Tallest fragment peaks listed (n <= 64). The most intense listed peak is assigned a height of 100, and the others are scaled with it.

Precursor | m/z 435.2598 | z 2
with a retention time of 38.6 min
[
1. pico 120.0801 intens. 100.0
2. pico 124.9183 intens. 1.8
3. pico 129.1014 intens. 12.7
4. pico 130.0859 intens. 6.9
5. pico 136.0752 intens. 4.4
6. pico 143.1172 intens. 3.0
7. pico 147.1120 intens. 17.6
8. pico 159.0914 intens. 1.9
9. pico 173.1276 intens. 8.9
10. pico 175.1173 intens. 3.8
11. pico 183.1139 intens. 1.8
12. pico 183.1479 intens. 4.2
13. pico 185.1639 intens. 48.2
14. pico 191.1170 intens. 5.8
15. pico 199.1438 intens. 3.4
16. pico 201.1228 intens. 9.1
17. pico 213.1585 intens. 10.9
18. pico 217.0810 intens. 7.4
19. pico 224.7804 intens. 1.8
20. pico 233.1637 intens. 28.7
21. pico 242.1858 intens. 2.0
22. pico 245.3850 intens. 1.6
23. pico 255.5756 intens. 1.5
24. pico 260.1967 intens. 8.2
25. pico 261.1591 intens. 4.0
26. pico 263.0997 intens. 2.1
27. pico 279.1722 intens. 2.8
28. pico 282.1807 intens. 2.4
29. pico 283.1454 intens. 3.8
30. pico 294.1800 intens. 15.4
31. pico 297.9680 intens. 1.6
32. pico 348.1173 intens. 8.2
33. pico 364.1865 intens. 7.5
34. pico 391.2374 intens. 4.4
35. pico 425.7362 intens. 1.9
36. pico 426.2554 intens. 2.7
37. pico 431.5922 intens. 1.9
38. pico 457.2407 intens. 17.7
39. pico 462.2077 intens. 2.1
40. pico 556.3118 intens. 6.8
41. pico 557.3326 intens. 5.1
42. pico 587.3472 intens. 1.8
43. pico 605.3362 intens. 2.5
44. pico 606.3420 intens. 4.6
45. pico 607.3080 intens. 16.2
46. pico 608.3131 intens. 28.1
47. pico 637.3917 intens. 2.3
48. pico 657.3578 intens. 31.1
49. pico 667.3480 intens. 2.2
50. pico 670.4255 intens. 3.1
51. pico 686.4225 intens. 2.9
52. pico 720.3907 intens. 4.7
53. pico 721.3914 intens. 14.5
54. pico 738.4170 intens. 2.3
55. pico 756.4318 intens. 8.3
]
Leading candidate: LVTVYFK (confidence 99%)
PTMs: none
Calculated mass: 868.5058 Da
Precursor mass error: -0.9 ppm
Explained intensity: 61%
Bond coverage: 6 of 6
Protein's organism: Caenorhabditis elegans
Neutral mass: 868.505 Da
Order taken from the database: none
Assignments: 120.08 [immonium F] | 185.16 [a2] | 657.36 [y5] | 457.24 [y3] | 147.11 [y1] | 294.18 [y2] | 129.10 [y1-H2O] | 213.16 [b2] | 201.12 [int(VT)] | 173.13 [int(VT-CO)] | 756.43 [y6] | 364.19 [int(TVY)] | 130.09 [y1-NH3] | 556.31 [y4] | 136.08 [immonium Y] | 426.26 [prec-H2O^2+] | 738.42 [y6-H2O] | 183.11 [int(VT-H2O)]

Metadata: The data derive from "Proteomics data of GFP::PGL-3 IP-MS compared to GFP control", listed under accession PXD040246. Sample source (organism): Caenorhabditis elegans. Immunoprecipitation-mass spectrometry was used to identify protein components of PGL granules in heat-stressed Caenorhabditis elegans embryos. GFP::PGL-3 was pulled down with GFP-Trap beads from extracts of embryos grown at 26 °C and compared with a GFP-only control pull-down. Conditions of this sample: material: embryos; treatment: heat stress (26 °C); extract: GFP-Trap immunoprecipitation. The protease here was trypsin. Spectra from Orbitrap Exploris 480, fragmentation method HCD.